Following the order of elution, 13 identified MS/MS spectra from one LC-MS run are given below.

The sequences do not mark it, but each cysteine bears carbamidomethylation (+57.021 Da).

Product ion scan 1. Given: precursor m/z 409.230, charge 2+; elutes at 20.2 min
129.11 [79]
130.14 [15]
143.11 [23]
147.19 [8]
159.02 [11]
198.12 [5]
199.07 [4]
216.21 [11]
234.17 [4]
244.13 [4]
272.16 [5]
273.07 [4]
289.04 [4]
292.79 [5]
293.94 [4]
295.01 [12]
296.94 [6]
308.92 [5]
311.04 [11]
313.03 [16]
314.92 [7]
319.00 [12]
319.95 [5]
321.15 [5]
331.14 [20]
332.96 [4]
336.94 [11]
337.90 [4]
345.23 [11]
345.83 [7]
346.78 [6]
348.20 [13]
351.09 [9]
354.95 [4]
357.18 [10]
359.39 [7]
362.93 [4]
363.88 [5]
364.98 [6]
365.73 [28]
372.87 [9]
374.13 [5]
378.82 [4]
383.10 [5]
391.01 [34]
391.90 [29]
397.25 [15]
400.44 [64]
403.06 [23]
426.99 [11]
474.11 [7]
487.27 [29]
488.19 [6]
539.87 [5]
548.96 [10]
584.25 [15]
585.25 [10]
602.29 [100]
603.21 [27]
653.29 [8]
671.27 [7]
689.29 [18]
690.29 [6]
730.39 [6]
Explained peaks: y1 = 147.19, y2 = 234.17, y5 = 602.29, y6 = 730.39, y6++ = 365.73, b2 = 216.21, b5 = 584.25, b6 = 671.27, y1-H2O = 129.11, b2-H2O = 198.12, b3-H2O = 313.03, b6-H2O = 653.29, b3 or y3 = 331.14, y4 or b4 = 487.27, precursor-H2O++ = 400.44, y5 iso1 = 603.21
Proposed sequence: SKDRPSK (very high, 99%)
Formula: C33H60N12O12; Explained intensity: 49%

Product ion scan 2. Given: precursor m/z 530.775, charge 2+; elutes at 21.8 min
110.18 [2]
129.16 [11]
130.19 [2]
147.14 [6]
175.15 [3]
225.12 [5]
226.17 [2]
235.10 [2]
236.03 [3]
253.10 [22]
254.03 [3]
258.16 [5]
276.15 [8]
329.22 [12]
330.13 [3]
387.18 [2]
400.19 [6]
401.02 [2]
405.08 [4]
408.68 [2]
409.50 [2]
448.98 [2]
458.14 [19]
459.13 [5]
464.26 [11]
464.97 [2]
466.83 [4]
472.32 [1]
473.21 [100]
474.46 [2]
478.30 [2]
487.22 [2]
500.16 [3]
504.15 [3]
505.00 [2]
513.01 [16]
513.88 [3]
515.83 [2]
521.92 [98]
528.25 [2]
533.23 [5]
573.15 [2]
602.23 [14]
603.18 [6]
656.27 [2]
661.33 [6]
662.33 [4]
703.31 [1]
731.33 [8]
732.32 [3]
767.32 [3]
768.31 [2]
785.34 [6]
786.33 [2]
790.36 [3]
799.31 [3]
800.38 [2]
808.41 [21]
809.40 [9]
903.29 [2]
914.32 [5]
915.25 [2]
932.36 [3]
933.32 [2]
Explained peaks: y1 = 147.14, y2 = 276.15, y3 = 405.08, y4 = 533.23, y5 = 661.33, y6 = 808.41, y7++ = 473.21, b2 = 253.10, b3 = 400.19, b4 = 528.25, b5 = 656.27, b6 = 785.34, b7 = 914.32, b7++ = 458.14, y1-H2O = 129.16, y6-H2O = 790.36, y7-H2O++ = 464.26, b6-H2O = 767.32, a2 = 225.12, precursor-H2O++ = 521.92, b3 iso1 = 401.02, y5 iso1 = 662.33, b6 iso1 = 786.33, y6 iso1 = 809.40, b7 iso1 = 915.25
Proposed sequence: DHFKKEEK (very high, 99%)
Formula: C47H73N13O15; Explained intensity: 72%

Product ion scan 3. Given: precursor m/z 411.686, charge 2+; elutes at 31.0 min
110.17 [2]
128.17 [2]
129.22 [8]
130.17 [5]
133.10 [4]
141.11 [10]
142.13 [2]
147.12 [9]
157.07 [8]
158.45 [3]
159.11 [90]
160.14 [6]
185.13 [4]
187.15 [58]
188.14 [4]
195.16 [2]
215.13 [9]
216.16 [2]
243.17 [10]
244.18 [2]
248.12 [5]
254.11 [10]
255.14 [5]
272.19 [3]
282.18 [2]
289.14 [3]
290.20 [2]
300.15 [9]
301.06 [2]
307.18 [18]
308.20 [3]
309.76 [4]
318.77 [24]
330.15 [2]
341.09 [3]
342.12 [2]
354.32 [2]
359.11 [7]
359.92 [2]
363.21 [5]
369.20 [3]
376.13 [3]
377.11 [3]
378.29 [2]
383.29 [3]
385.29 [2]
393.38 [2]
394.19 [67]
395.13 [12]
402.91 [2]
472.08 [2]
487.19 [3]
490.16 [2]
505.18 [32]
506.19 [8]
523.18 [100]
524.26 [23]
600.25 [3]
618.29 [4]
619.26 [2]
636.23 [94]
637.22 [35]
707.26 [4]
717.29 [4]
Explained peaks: y1 = 147.12, y2 = 307.18, y3 = 394.19, y4 = 523.18, y5 = 636.23, y5++ = 318.77, y6 = 707.26, b2 = 187.15, b3 = 300.15, y2-H2O = 289.14, y3-H2O = 376.13, y5-H2O = 618.29, b3-H2O = 282.18, a2 = 159.11, a3 = 272.19, y3 iso1 = 395.13, y4 iso1 = 524.26, y5 iso1 = 637.22
Proposed sequence: DALESCK (very high, 99%)
Formula: C32H55N9O14S; Explained intensity: 73%

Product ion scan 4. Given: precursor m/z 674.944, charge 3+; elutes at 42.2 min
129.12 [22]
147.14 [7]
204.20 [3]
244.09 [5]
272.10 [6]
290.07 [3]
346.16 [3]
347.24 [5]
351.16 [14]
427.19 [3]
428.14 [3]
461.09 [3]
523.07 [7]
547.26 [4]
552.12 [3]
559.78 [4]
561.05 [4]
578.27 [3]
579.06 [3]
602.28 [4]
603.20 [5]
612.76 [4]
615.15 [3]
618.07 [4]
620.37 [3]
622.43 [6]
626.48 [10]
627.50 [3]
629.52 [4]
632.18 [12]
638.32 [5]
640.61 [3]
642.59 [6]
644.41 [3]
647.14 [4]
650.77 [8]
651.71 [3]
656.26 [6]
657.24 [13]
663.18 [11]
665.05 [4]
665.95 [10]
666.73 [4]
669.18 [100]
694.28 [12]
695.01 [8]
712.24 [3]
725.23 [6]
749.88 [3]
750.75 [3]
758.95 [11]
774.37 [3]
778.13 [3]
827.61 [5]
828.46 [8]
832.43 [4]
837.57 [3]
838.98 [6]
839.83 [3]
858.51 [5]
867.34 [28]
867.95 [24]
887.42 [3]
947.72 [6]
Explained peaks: y1 = 147.14, y2 = 204.20, y3 = 351.16, y5 = 523.07, y6 = 638.32, y7 = 725.23, y11++ = 622.43, y12++ = 650.77, y13++ = 694.28, y14++ = 758.95, y15++ = 838.98, y16++ = 867.34, y17+++ = 632.18, b2 = 290.07, y1-H2O = 129.12, b5-H2O = 618.07, b17+++ or y17-NH3+++ = 626.48, precursor-H2O+++ = 669.18
Proposed sequence: ECGCESGFKDKSDGDFGK (very high, 99%)
Formula: C82H123N23O33S2; Explained intensity: 54%

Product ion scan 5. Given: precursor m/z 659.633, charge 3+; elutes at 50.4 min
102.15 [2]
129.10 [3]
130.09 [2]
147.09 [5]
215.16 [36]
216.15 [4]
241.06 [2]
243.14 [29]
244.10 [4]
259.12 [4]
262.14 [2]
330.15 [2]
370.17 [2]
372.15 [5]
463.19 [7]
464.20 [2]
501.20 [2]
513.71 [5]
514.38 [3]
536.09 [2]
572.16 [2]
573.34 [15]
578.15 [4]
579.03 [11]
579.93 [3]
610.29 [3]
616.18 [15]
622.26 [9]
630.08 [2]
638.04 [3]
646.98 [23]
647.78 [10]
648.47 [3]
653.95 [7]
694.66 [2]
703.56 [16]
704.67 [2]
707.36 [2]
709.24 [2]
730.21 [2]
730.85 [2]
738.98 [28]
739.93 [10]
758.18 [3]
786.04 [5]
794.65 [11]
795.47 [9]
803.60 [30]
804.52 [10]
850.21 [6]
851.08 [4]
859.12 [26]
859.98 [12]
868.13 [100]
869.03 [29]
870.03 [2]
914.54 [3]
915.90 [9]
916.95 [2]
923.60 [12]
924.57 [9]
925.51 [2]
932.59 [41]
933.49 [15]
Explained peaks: y1 = 147.09, y2 = 262.14, y4 = 463.19, y8++ = 513.71, y10++ = 646.98, y11++ = 703.56, y12++ = 738.98, y13++ = 803.60, y14++ = 868.13, y15++ = 932.59, y15+++ = 622.26, b2 = 243.14, b3 = 372.15, b5 = 572.16, b12++ = 758.18, b15++ = 915.90, y1-H2O = 129.10, y15-H2O++ = 923.60, a2 = 215.16, y4 iso1 = 464.20
Proposed sequence: LEEEALHEYREDSNDK (very high, 99%)
Formula: C82H125N23O34; Explained intensity: 58%

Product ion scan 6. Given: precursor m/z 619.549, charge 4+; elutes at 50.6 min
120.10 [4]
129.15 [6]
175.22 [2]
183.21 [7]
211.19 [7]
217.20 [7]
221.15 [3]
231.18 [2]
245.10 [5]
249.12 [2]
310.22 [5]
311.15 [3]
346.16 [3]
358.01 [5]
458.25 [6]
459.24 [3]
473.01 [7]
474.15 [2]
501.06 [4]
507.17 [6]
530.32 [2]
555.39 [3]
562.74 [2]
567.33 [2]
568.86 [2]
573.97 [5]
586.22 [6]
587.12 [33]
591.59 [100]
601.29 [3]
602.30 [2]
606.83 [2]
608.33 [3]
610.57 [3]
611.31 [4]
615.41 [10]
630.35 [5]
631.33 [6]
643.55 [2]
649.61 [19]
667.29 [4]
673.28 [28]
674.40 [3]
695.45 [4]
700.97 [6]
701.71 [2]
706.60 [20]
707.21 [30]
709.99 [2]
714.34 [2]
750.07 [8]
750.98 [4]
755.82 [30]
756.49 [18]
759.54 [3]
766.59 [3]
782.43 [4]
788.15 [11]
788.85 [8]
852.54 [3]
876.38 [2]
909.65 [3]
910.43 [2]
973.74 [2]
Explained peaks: y1 = 175.22, y4 = 458.25, y5 = 586.22, y6 = 714.34, y11++ = 631.33, y12++ = 695.45, y13++ = 759.54, y15++ = 852.54, y18+++ = 649.61, y20+++ = 706.60, y21+++ = 755.82, y22+++ = 788.15, b2 = 211.19, b5 = 530.32, b6 = 587.12, a2 = 183.21, y19+++ or b19+++ = 673.28, precursor-H2O++++ = 615.41, F immonium = 120.10
Proposed sequence: LPFTAGANGEQKDSDTEKQGPER (very high, 99%)
Formula: C103H163N31O40; Explained intensity: 40%

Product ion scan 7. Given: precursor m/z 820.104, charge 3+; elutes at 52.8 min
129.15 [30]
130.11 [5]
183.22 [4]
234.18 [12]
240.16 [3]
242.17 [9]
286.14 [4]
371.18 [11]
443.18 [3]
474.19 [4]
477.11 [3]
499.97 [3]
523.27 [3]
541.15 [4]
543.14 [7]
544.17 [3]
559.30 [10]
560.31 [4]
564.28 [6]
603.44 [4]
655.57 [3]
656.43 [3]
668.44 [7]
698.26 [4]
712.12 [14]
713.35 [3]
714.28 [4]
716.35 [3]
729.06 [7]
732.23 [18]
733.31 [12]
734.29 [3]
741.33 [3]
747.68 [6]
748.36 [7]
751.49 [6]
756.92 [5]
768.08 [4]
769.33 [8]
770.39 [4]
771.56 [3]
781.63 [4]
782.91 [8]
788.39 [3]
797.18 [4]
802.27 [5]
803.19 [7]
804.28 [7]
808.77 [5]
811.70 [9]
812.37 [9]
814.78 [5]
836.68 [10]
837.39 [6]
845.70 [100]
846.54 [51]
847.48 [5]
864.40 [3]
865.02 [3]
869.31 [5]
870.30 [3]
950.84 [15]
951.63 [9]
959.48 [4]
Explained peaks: y2 = 234.18, y6 = 564.28, y8 = 732.23, y9 = 869.31, y15++ = 748.36, y17++ = 845.70, y19++ = 950.84, b2 = 242.17, b3 = 371.18, b5 = 559.30, b6 = 656.43, b7 = 769.33, y1-H2O = 129.15, y8-H2O = 714.28, b7-H2O = 751.49, b5 iso1 = 560.31, b7 iso1 = 770.39, y9 iso1 = 870.30
Proposed sequence: LKESTPIPPAAENKLHPASGADSK (very high, 99%)
Formula: C107H176N30O36; Explained intensity: 48%

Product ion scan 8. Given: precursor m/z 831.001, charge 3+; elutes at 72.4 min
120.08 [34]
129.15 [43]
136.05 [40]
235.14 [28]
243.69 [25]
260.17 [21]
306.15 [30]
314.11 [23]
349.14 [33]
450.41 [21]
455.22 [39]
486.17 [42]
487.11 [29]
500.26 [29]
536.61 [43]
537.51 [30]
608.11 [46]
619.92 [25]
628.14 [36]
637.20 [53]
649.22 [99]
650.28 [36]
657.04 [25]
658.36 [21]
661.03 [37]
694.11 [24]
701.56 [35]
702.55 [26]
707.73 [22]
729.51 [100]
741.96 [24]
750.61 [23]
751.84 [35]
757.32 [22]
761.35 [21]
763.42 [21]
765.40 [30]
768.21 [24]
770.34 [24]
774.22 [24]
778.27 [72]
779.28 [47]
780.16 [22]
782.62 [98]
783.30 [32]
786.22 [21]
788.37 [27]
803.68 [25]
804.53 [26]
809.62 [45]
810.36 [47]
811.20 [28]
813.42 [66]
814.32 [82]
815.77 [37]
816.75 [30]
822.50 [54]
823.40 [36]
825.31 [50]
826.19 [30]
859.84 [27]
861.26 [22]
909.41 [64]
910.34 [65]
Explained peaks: y3 = 349.14, y4 = 486.17, y4++ = 243.69, y5 = 649.22, y6 = 778.27, y7 = 909.41, y11++ = 694.11, y12++ = 751.84, y14++ = 815.77, y15++ = 859.84, y19+++ = 729.51, b3 = 306.15, b7 = 774.22, b8 = 861.26, b13++ = 661.03, y6-NH3 = 761.35, precursor-H2O+++ = 825.31, F immonium = 120.08, Y immonium = 136.05, y5 iso1 = 650.28, y6 iso1 = 779.28
Proposed sequence: FGTM[+15.9949]SSM[+15.9949]SGADDTVYMEYHSSR (very high, 99%)
Formula: C102H151N27O40S3; Explained intensity: 37%

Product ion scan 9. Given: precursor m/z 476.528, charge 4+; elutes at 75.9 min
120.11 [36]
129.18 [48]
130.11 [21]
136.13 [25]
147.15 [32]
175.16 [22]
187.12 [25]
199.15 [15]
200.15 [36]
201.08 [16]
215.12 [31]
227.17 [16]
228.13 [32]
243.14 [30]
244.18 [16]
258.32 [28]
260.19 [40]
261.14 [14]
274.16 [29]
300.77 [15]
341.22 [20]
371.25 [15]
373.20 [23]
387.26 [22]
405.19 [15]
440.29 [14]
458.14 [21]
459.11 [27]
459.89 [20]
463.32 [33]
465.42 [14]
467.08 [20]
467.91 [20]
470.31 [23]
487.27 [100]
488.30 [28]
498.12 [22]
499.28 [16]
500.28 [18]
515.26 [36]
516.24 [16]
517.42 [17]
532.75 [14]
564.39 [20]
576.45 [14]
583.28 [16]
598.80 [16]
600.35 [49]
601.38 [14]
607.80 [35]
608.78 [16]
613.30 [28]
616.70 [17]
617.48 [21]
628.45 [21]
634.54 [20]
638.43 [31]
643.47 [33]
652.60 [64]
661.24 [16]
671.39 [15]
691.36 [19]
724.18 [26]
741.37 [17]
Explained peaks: y1 = 147.15, y2 = 260.19, y3 = 373.20, y4 = 487.27, y5 = 600.35, y5++ = 300.77, y6 = 671.39, b4 = 500.28, b5 = 613.30, b6 = 741.37, b11++ = 616.70, b12++ = 652.60, b11-H2O++ = 607.80, b12-H2O++ = 643.47, a2 = 215.12, b2 or y2-NH3 = 243.14, b3 or b6++ = 371.25, Y immonium = 136.13, y4 iso1 = 488.30, y5 iso1 = 601.38
Proposed sequence: IEKELKPYGSSAINILK (very high, 99%)
Formula: C87H147N21O26; Explained intensity: 39%

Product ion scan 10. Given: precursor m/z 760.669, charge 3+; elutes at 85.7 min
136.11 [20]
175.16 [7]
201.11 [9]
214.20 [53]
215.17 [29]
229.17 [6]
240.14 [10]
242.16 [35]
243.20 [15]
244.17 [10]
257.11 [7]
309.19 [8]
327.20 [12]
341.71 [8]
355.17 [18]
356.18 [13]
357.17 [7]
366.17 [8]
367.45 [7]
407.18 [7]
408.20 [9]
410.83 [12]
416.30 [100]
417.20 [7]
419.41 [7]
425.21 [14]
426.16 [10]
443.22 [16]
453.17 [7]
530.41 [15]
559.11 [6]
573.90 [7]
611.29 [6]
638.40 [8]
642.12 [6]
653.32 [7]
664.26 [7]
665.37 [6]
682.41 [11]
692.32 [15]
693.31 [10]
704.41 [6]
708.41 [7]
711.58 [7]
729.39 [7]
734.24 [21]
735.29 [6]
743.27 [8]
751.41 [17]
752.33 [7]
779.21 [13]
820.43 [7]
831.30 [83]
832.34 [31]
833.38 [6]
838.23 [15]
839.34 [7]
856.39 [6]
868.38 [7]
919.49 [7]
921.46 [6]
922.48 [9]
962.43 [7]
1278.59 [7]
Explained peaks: y1 = 175.16, y6 = 734.24, y7 = 831.30, y7++ = 416.30, y8 = 962.43, y9++ = 530.41, y10++ = 573.90, y17++ = 919.49, b2 = 257.11, b4 = 443.22, b7 = 682.41, b9 = 856.39, b2-NH3 = 240.14, b3-NH3 = 327.20, b4-H2O = 425.21, b7-H2O = 664.26, b8-H2O = 751.41, b9-H2O = 838.23, b18-H2O++ = 922.48, a2 = 229.17, Y immonium = 136.11, y6 iso1 = 735.29, y7 iso1 = 832.34
Proposed sequence: QQSVPAASSYDSPMPPSMEDR (very high, 99%)
Formula: C94H146N26O36S2; Explained intensity: 50%

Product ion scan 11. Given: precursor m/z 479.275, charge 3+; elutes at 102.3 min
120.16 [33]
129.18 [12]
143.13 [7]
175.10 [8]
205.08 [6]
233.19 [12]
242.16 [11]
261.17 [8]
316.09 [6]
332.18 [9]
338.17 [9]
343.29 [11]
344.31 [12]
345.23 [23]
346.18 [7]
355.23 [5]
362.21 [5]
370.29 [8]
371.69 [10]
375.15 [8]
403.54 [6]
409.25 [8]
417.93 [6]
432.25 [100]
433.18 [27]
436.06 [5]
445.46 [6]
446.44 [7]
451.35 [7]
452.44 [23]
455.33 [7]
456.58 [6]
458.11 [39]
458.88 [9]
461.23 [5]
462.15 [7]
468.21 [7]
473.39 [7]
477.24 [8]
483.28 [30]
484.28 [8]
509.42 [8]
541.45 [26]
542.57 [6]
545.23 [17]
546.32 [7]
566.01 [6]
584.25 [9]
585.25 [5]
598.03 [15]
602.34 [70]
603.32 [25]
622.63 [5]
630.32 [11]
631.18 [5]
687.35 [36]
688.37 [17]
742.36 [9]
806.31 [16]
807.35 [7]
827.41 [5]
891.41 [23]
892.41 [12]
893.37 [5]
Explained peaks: y1 = 175.10, y3 = 345.23, y4 = 432.25, y5 = 545.23, y6 = 602.34, y7++ = 375.15, y8 = 806.31, y9++ = 477.24, b3++ = 129.18, b4 = 370.29, b5 = 483.28, b5++ = 242.16, b6 = 630.32, b7 = 687.35, b7++ = 344.31, b9 = 891.41, y6-H2O = 584.25, F immonium = 120.16, y4 iso1 = 433.18, b5 iso1 = 484.28, y6 iso1 = 603.32, b6 iso1 = 631.18, b7 iso1 = 688.37, y8 iso1 = 807.35, b9 iso1 = 892.41
Proposed sequence: KAGLLFGM[+15.9949]GLSGIR (very high, 99%)
Formula: C64H110N18O17S; Explained intensity: 61%

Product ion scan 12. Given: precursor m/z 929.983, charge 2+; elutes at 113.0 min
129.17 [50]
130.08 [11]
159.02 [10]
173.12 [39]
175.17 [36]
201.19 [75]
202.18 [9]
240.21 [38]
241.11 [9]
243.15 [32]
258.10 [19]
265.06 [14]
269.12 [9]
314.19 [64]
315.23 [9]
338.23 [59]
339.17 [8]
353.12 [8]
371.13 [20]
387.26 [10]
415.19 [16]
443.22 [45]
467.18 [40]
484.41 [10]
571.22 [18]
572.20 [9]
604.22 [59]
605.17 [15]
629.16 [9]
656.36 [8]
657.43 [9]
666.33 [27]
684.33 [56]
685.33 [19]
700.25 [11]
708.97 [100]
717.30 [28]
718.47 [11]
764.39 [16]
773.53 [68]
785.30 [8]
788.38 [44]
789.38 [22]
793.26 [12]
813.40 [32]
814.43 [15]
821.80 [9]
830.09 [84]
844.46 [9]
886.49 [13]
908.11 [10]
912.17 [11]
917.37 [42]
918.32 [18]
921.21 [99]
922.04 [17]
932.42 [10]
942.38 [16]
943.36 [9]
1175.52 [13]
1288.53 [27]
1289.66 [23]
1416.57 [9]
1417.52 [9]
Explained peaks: y1 = 175.17, y2 = 338.23, y3 = 467.18, y4 = 604.22, y5 = 717.30, y6 = 788.38, y7 = 917.37, y9 = 1175.52, y10 = 1288.53, y11 = 1416.57, y11++ = 708.97, y12++ = 773.53, y13++ = 830.09, y14++ = 886.49, b2 = 201.19, b3 = 314.19, b4 = 443.22, b5 = 571.22, b6 = 684.33, b7 = 813.40, b8 = 942.38, y5-NH3 = 700.25, b6-H2O = 666.33, a2 = 173.12, a4 = 415.19, a6 = 656.36, a7 = 785.30, precursor-H2O++ = 921.21, y4 iso1 = 605.17, b6 iso1 = 685.33, y5 iso1 = 718.47, y6 iso1 = 789.38, b7 iso1 = 814.43, y7 iso1 = 918.32, b8 iso1 = 943.36, y10 iso1 = 1289.66, y11 iso1 = 1417.52
Proposed sequence: SLLEKLEEEALHEYR (very high, 99%)
Formula: C82H131N21O28; Explained intensity: 77%

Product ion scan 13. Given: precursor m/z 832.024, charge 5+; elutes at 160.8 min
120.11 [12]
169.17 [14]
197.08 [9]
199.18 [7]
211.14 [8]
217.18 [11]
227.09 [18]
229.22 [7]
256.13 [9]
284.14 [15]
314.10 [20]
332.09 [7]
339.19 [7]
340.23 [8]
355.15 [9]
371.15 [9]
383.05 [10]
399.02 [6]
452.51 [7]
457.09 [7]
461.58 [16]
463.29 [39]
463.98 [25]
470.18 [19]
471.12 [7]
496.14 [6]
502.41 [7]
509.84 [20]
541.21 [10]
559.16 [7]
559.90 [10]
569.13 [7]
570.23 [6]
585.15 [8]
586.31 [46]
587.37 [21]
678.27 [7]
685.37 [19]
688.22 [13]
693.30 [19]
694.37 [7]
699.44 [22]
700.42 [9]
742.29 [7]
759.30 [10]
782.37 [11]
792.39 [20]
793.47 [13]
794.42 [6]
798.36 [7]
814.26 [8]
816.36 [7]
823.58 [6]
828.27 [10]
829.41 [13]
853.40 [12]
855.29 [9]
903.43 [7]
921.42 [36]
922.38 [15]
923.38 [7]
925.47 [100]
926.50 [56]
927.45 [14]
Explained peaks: y5 = 586.31, y6 = 699.44, y8 = 925.47, y8++ = 463.29, y12++ = 685.37, b7 = 693.30, b8 = 792.39, b9 = 921.42, b10++ = 509.84, b11++ = 559.16, b16++ = 829.41, F immonium = 120.11, y5 iso1 = 587.37, b7 iso1 = 694.37, y6 iso1 = 700.42, b8 iso1 = 793.47, b9 iso1 = 922.38, y8 iso1 = 926.50
Proposed sequence: GLSHLGQVEPVPWADAFAGPEDDLDLGPFSLPELPLQTK (high, 90%)
Formula: C191H287N45O59; Explained intensity: 51%

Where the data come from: The proteins were cleaved with trypsin. How were the ions fragmented? By HCD. Low-resolution MS/MS; allow 0.5 m/z on fragment masses.